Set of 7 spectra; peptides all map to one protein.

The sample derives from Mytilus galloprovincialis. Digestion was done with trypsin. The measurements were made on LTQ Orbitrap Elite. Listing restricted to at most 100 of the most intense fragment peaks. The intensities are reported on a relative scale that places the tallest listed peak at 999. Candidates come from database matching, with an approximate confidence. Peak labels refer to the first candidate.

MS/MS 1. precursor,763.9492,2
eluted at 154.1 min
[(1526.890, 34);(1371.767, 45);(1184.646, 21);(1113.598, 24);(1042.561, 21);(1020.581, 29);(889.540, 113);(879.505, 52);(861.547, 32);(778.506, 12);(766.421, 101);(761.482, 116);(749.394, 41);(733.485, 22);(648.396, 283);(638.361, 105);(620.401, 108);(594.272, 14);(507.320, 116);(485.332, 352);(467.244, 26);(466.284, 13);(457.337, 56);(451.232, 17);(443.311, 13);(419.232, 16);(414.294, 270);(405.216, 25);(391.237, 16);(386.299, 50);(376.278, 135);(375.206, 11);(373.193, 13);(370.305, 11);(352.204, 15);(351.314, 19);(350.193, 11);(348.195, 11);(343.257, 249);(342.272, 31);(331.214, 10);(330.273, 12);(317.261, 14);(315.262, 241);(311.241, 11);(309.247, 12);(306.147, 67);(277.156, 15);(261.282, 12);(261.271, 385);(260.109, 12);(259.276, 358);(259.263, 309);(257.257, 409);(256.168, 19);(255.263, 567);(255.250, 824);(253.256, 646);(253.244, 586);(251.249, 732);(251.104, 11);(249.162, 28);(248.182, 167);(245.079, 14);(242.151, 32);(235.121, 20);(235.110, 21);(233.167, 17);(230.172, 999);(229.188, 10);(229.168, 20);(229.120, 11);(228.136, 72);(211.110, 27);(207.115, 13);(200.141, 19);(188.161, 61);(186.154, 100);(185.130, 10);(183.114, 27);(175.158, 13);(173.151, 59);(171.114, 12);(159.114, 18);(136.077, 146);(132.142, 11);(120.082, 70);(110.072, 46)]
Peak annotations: 376.278: y_1+ +K(tmt) | 507.320: y_2+ +M | 638.361: y_3+ +M | 766.421: y_4+ +Q | 879.505: y_5+ +I | 1042.561: y_6+ +Y | 1113.598: y_7+ +A | 1184.646: y_8+ +A | 343.257: b_1+ +(tmt)-I | 414.294: b_2+ +A | 485.332: b_3+ +A | 648.396: b_4+ +Y | 761.482: b_5+ +I | 889.540: b_6+ +Q | 1020.581: b_7+ +M | 749.394: y_4-NH3+ | 315.262: a_1+ | 386.299: a_2+ | 457.337: a_3+ | 620.401: a_4+ | 733.485: a_5+ | 861.547: a_6+ | 1526.890: parent+ | 306.147: int. AAY | 348.195: int. AYI | 373.193: int. IQM | 405.216: int. YIQ | 419.232: int. AAYI | 136.077: Y immonium | 230.172: tag ion
Best hit: (tmt)-IAAYIQMMK(tmt)
Assignment confidence: confident, 99%

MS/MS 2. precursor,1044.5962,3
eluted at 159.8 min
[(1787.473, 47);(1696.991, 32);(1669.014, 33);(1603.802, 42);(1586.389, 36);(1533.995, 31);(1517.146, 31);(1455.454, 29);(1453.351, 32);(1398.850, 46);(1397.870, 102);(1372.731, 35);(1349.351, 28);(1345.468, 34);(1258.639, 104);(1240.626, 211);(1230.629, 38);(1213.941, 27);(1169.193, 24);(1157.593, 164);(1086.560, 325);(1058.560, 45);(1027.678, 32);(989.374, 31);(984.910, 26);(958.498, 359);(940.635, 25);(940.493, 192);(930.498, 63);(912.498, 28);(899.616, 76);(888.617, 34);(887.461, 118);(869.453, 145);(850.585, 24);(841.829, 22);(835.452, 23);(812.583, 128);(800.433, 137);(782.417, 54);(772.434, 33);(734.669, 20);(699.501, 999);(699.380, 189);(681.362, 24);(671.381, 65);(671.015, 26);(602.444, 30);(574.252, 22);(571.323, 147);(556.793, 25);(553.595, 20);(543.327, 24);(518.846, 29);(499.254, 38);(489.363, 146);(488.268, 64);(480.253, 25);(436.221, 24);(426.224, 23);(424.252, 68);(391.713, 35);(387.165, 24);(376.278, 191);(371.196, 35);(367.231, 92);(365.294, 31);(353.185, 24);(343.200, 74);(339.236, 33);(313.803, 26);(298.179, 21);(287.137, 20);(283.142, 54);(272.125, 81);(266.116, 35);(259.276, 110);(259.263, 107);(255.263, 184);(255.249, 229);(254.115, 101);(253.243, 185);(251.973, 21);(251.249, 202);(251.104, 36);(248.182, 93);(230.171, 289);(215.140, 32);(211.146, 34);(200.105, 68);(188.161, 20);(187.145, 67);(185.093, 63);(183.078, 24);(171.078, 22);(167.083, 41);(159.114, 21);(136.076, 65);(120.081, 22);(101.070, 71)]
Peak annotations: 376.278: y_1+ +K(tmt) | 489.363: y_2+ +L | 602.444: y_3+ +L | 699.501: y_4+ +P | 812.583: y_5+ +L | 899.616: y_6+ +S | 1027.678: y_7+ +Q | 1397.870: y_11+ | 367.231: b_1+ +(tmt)-H | 424.252: b_2+ +G | 571.323: b_3+ +F | 699.380: b_4+ +Q | 800.433: b_5+ +T | 887.461: b_6+ +S | 958.498: b_7+ +A | 1086.560: b_8+ +Q | 1157.593: b_9+ +A | 1258.639: b_10+ +T | 782.417: b_5-H2O+ | 391.713: b_5-H2O++ | 869.453: b_6-H2O+ | 940.493: b_7-H2O+ | 1240.626: b_10-H2O+ | 1603.802: b_13-H2O+ | 339.236: a_1+ | 543.327: a_3+ | 772.434: a_5+ | 930.498: a_7+ | 1058.560: a_8+ | 167.083: int. PS-H2O | 185.093: int. PS | 187.145: int. TI-CO | 200.105: int. AQ | 211.146: int. IP | 215.140: int. TI | 251.104: int. YS | 254.115: int. PSS-H2O | 272.125: int. PSS | 287.137: int. SAQ | 298.179: int. SIP | 371.196: int. PSSV | 499.254: int. PSSVQ | 101.070: Q immonium | 120.081: F immonium | 136.076: Y immonium | 230.171: tag ion
Best hit: (tmt)-HGFQTSAQATIYSIPSSVQSLPLLK(tmt)
Assignment confidence: confident, 99%

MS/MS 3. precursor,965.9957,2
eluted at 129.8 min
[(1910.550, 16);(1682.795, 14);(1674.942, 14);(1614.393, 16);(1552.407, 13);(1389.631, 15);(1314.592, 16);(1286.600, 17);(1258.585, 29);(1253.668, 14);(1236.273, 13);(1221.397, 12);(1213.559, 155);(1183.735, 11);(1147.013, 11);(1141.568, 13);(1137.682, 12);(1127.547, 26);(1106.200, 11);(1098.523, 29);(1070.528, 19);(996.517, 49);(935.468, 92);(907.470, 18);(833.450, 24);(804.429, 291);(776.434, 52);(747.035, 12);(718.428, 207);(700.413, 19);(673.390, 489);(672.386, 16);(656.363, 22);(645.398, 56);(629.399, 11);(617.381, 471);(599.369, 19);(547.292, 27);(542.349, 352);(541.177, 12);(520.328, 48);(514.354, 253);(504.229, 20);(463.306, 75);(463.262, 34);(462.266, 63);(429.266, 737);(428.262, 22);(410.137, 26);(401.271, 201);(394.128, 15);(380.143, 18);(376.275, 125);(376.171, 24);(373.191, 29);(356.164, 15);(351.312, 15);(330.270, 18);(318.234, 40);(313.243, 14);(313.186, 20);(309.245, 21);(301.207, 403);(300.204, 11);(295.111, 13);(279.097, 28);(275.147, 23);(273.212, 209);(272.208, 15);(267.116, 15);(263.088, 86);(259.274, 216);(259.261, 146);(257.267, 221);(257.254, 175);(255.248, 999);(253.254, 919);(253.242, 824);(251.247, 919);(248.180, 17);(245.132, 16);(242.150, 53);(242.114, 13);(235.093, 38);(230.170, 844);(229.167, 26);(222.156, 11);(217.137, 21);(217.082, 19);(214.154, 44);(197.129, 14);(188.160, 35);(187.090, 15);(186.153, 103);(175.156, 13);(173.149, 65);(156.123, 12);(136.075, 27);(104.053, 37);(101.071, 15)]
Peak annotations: 376.275: y_1+ +K(tmt) | 463.306: y_2+ +S | 520.328: y_3+ +G | 617.381: y_4+ +P | 718.428: y_5+ +T | 833.450: y_6+ +D | 996.517: y_7+ +Y | 1127.547: y_8+ +M | 1389.631: y_10+ +MM | 301.207: b_1+ +(tmt)-A | 429.266: b_2+ +Q | 542.349: b_3+ +I | 673.390: b_4+ +M | 804.429: b_5+ +M | 935.468: b_6+ +M | 1098.523: b_7+ +Y | 1213.559: b_8+ +D | 599.369: y_4-H2O+ | 700.413: y_5-H2O+ | 656.363: b_4-NH3+ | 273.212: a_1+ | 401.271: a_2+ | 514.354: a_3+ | 645.398: a_4+ | 776.434: a_5+ | 907.470: a_6+ | 242.114: int. PGS | 373.191: int. QIM | 376.171: int. IMM | 380.143: int. YDT | 394.128: int. MMM | 410.137: int. MYD | 504.229: int. QIMM | 541.177: int. MMYD | 101.071: Q immonium | 104.053: M immonium | 136.075: Y immonium | 230.170: tag ion
Best hit: (tmt)-AQIMMMYDTPGSK(tmt)
Assignment confidence: confident, 99%

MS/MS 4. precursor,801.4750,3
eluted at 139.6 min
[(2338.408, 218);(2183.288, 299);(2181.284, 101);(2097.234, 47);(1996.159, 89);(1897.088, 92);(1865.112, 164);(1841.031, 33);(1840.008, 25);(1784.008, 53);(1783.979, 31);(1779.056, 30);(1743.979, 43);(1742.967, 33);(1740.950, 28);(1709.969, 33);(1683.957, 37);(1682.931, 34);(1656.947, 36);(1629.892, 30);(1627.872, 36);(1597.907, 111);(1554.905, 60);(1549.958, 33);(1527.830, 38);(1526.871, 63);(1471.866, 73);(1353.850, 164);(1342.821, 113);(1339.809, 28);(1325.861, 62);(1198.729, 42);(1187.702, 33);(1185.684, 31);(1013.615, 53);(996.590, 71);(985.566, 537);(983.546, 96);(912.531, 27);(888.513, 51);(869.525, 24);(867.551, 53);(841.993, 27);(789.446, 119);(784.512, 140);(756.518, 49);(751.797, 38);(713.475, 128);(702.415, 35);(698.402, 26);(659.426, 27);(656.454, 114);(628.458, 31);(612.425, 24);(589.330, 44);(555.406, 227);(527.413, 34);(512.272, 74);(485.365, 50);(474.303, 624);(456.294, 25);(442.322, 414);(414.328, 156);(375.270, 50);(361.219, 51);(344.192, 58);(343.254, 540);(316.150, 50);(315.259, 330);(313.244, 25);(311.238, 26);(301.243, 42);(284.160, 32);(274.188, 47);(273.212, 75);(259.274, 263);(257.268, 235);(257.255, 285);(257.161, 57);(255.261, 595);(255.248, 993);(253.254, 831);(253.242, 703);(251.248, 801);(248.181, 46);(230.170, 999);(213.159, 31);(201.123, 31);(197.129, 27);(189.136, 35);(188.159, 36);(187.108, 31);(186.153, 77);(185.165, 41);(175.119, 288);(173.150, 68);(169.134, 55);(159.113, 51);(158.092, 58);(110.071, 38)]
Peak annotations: 175.119: y_1+ +R | 274.188: y_2+ +V | 361.219: y_3+ +S | 474.303: y_4+ +L | 589.330: y_5+ +D | 702.415: y_6+ +L | 789.446: y_7+ +S | 888.513: y_8+ +V | 985.566: y_9+ +P | 1342.821: y_10+ +K(tmt) | 1471.866: y_11+ +E | 343.254: b_1+ +(tmt)-L | 442.322: b_2+ +V | 555.406: b_3+ +L | 656.454: b_4+ +T | 713.475: b_5+ +G | 784.512: b_6+ +A | 158.092: y_1-NH3+ | 257.161: y_2-NH3+ | 344.192: y_3-NH3+ | 456.294: y_4-H2O+ | 1554.905: y_12-CH4SO+ | 1784.008: y_15-CH4SO+ | 1897.088: y_16-CH4SO+ | 1996.159: y_17-CH4SO+ | 867.551: b_7-CH4SO+ | 996.590: b_8-CH4SO+ | 1353.850: b_9-CH4SO+ | 841.993: b_12-H2O++ | 1865.112: b_14-CH4SO+ | 315.259: a_1+ | 414.328: a_2+ | 527.413: a_3+ | 628.458: a_4+ | 756.518: a_6+ | 284.160: int. PVS | 316.150: int. SLD | 512.272: int. PVSLD | 230.170: tag ion
Best hit: (tmt)-LVLTGAM(ox)EK(tmt)PVSLDLSVR
Assignment confidence: confident, 99%

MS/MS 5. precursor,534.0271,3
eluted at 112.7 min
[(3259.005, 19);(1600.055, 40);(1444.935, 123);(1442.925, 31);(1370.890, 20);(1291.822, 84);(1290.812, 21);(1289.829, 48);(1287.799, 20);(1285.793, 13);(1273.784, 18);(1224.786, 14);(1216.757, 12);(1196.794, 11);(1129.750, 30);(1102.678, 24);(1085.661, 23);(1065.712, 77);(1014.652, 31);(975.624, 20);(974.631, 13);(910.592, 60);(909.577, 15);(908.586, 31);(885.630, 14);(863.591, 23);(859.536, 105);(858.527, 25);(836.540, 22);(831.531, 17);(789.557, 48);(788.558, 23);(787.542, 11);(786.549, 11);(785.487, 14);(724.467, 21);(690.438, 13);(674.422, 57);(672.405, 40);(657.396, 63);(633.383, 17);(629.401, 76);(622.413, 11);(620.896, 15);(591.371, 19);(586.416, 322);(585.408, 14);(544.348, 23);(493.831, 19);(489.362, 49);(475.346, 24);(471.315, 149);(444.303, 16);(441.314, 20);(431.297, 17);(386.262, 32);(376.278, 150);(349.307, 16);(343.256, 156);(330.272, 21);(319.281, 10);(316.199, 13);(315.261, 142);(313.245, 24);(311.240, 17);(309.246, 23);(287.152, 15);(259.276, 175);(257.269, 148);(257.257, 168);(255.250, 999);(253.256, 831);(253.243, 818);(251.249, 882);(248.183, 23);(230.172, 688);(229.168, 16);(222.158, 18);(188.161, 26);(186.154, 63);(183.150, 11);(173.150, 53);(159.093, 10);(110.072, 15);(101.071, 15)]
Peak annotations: 376.278: y_1+ +K(tmt) | 489.362: y_2+ +L | 586.416: y_3+ +P | 1129.750: y_5+ +WK(tmt) | 343.256: b_1+ +(tmt)-I | 471.315: b_2+ +Q | 657.396: b_3+ +W | 1014.652: b_4+ +K(tmt) | 1224.786: b_6+ +PL | 620.896: y_6-NH3++ | 315.261: a_1+ | 1196.794: a_6+ | 1600.055: parent+ | 101.071: Q immonium | 159.093: W immonium | 230.172: tag ion
Best hit: (tmt)-IQWK(tmt)PLK(tmt)
Assignment confidence: confident, 98%

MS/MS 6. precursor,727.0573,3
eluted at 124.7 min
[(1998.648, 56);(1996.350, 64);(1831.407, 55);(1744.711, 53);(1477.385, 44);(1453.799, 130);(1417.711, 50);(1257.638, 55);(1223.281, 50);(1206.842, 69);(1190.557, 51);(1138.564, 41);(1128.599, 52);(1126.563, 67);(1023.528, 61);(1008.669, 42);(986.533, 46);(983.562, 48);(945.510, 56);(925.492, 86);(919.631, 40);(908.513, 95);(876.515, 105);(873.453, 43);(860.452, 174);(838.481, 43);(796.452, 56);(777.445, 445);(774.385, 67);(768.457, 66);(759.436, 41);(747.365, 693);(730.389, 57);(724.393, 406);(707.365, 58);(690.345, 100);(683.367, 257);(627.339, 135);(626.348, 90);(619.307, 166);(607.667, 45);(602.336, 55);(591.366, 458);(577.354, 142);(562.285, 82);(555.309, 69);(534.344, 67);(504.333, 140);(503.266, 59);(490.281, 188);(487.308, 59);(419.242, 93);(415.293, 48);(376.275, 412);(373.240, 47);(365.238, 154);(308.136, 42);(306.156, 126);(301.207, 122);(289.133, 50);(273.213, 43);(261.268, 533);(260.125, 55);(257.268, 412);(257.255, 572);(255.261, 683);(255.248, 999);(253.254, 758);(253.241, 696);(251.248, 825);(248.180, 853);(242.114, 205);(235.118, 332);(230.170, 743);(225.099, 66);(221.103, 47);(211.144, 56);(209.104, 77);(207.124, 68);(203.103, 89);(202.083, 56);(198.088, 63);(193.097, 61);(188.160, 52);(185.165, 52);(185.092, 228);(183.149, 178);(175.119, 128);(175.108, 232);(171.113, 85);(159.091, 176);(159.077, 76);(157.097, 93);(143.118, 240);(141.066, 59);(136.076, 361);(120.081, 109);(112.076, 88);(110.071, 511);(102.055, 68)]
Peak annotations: 376.275: y_1+ +K(tmt) | 504.333: y_2+ +Q | 591.366: y_3+ +S | 777.445: y_4+ +W | 876.515: y_5+ +V | 562.285: b_3+ +(tmt)-M(ox)NA | 619.307: b_4+ +G | 690.345: b_5+ +A | 747.365: b_6+ +G | 860.452: b_7+ +L | 1190.557: b_10+ +ESN | 487.308: y_2-NH3+ | 759.436: y_4-H2O+ | 555.309: b_4-CH4SO+ | 626.348: b_5-CH4SO+ | 683.367: b_6-CH4SO+ | 796.452: b_7-CH4SO+ | 925.492: b_8-CH4SO+ | 1126.563: b_10-CH4SO+ | 102.055: E immonium | 159.091: W immonium | 230.170: tag ion
Best hit: (tmt)-M(ox)NAGAGLESNLVWSQK(tmt)
Assignment confidence: confident, 99%

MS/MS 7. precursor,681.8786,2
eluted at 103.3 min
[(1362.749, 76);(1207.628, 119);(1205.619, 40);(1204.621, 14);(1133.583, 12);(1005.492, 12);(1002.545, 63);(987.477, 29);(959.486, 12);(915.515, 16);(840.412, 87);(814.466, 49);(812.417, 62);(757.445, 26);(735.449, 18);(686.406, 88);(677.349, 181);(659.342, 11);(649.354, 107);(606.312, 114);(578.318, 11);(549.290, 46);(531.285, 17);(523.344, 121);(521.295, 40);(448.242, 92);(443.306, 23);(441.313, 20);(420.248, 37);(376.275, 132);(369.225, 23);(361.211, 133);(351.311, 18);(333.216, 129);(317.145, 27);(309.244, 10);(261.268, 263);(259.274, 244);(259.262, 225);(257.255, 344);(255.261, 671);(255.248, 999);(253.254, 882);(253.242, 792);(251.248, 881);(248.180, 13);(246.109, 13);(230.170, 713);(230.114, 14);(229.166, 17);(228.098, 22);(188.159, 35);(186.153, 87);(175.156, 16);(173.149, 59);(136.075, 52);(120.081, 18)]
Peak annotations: 376.275: y_1+ +K(tmt) | 523.344: y_2+ +F | 686.406: y_3+ +Y | 757.445: y_4+ +A | 814.466: y_5+ +G | 915.515: y_6+ +T | 1002.545: y_7+ +S | 361.211: b_1+ +(tmt)-M | 448.242: b_2+ +S | 549.290: b_3+ +T | 606.312: b_4+ +G | 677.349: b_5+ +A | 840.412: b_6+ +Y | 987.477: b_7+ +F | 531.285: b_3-H2O+ | 659.342: b_5-H2O+ | 333.216: a_1+ | 420.248: a_2+ | 521.295: a_3+ | 578.318: a_4+ | 649.354: a_5+ | 812.417: a_6+ | 959.486: a_7+ | 1362.749: parent+ | 120.081: F immonium | 136.075: Y immonium | 230.170: tag ion
Best hit: (tmt)-MSTGAYFK(tmt)
Assignment confidence: confident, 99%

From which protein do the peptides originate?
Vitellogenin domain-containing protein (MGAL_10B068583, A0A8B6DJL7).